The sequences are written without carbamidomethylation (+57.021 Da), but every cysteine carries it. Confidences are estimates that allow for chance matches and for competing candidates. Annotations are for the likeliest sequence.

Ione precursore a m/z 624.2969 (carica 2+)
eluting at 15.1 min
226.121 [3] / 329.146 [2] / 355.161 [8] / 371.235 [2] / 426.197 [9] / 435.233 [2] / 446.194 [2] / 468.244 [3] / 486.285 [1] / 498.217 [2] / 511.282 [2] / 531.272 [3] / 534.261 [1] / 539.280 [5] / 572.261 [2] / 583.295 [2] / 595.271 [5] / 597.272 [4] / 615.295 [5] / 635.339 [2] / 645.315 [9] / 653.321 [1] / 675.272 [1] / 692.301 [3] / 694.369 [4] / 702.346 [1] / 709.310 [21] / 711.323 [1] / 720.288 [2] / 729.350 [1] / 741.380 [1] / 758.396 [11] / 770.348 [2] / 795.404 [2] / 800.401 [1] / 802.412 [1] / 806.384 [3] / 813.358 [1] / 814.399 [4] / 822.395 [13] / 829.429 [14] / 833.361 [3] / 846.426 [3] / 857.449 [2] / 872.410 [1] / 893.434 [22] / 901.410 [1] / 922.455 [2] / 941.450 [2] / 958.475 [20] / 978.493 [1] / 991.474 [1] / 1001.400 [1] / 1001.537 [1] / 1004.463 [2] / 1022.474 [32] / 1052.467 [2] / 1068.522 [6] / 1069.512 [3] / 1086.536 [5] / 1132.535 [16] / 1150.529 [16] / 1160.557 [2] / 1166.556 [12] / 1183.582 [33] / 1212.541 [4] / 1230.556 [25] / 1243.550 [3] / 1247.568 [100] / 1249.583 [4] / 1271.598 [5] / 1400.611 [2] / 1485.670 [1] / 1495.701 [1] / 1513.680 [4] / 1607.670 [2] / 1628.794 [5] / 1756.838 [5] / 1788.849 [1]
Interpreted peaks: 435.23: y3, 595.27: y4, 709.31: y5, 822.40: y6, 893.43: y7, 1022.47: y8, 1150.53: y9, 226.12: b2, 355.16: b3, 426.20: b4, 539.28: b5, 653.32: b6, 813.36: b7, 531.27: y4-64, 645.32: y5-64, 758.40: y6-64, 829.43: y7-64, 958.48: y8-64, 1004.46: y8-18, 1086.54: y9-64, 1132.54: y9-18, 615.30: p-18(2+), 329.15: int(QEA)
Best hit: PQEAINCLM(ox)R (0.99)
Chemical formula: C50H86N16O17S2; Precursor error: -0.5 ppm; Matched intensity: 44%; Cleavages seen: 7 of 9; Taxon: Mus musculus; Cleavage: one end was not made by the enzyme

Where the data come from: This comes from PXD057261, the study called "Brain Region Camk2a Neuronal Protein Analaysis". Origin (species): Mus musculus. Recorded for this sample: extract: BONCAT-labelled protein enrichment (DBCO beads). Peptides were generated by digestion with trypsin. MS instrument: timsTOF Pro.